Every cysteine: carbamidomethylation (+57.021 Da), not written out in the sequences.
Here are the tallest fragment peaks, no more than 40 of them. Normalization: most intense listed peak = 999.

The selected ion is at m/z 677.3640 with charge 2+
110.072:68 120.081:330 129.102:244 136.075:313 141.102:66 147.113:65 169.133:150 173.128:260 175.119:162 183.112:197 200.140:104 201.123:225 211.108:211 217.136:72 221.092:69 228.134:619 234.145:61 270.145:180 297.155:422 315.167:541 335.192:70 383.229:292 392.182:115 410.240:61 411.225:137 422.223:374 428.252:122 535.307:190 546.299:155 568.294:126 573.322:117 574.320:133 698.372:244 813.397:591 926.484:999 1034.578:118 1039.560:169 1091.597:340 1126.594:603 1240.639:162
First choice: INSILDYISTSK, confident
Chemical formula: C60H100N14O21
Share of listed intensity explained: 75%
Backbone bonds with an ion: 11 of 11
Species: Homo sapiens
Order not fixed by the main ion series: none
Identified fragments: y1+ (147.113) | y2+ (234.145) | y3+ (335.192) | y4+ (422.223) | y5+ (535.307) | y6+ (698.372) | y7+ (813.397) | y8+ (926.484) | y9+ (1039.560) | y10+ (1126.594) | y11+ (1240.639) | b2+ (228.134) | b3+ (315.167) | b4+ (428.252) | y1-H2O+ (129.102) | b2-NH3+ (211.108) | b3-H2O+ (297.155) | b4-H2O+ (410.240) | b4-NH3+ (411.225) | a2+ (200.140) | internal SI-CO (173.128) | internal SI-H2O (183.112) | internal SI (201.123) | internal LDY (392.182) | Y immonium (136.075)

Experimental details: Sample origin: Homo sapiens. Experimental condition: run type: fraction series; strain: Hep3B; material: cells; health: hepatocellular carcinoma; method: Q Exactive, data-dependent LC-MS/MS; fraction: fraction 17. Spectra were acquired by HCD fragmentation.